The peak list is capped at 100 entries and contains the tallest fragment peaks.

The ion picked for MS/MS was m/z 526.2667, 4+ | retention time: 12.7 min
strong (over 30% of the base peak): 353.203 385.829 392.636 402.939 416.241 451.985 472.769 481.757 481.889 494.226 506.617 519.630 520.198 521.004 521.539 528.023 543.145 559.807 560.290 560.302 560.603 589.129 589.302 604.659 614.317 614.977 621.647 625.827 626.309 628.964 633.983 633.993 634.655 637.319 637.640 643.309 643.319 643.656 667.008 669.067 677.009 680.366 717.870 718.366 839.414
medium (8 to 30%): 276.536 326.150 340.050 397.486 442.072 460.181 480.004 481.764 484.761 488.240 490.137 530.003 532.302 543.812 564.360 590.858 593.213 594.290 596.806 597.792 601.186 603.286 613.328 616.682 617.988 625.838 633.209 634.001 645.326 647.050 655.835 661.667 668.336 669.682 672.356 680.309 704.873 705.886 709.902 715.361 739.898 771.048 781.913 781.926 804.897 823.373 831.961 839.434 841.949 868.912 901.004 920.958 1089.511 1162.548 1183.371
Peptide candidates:
- RPRHQGVMVGMGQKDSYVG [0.90]
Modifications: none
Calculated mass: 2101.0309 Da
Error: +3.2 ppm
Residues whose order the peaks leave open: R1-V7, V9-G10, M11-Q13, S16-Y17, V18-G19
Labelled peaks:
- y6, 668.336
- b7(2+), 416.241
- b8(2+) +M, 481.757
- b10(2+) +VG, 559.807
- b13(2+) +MGQ, 717.870
- b14(2+) +K, 781.913
- b15(2+) +D, 839.434
- b17(3+) +SY, 643.319
- y6-NH3(2+), 326.150
- b6-NH3, 715.361
- b12-NH3(2+), 645.326
- b17(3+) 13C, 643.656

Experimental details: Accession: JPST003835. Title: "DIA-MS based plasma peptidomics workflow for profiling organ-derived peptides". This sample is of Mus musculus origin. Recorded for this sample: material: liver; extract: endogenous peptide extract. The analysis was done without digesting the sample with a protease. Which instrument? timsTOF HT.